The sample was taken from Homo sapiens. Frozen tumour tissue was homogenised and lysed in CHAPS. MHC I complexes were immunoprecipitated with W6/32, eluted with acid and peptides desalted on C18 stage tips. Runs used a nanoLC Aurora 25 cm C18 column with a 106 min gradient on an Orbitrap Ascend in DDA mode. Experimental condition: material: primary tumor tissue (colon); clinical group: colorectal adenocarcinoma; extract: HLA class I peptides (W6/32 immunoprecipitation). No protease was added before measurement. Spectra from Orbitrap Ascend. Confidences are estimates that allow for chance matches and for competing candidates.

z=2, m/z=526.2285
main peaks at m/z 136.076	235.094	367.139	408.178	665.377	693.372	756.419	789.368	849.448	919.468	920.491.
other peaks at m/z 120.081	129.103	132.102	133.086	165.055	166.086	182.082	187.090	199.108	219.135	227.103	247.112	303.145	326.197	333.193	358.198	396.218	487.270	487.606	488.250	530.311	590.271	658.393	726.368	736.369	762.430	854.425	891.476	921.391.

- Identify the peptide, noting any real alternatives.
  MMAQWTHF, secure

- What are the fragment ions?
  789.368: y_6 | 235.094: a_2 | 303.145: y_2 | 120.081: Imm-F | 590.271: y_4 | 166.086: y_1

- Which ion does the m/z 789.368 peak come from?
  m/z 789.368 is y_6: the last 6 residues (AQWTHF), charge 1+.

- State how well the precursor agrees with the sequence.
  The error is +0.9 ppm, given a calculated m/z of 526.2280.

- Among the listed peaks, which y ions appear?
  y1, y2, y4 and y6.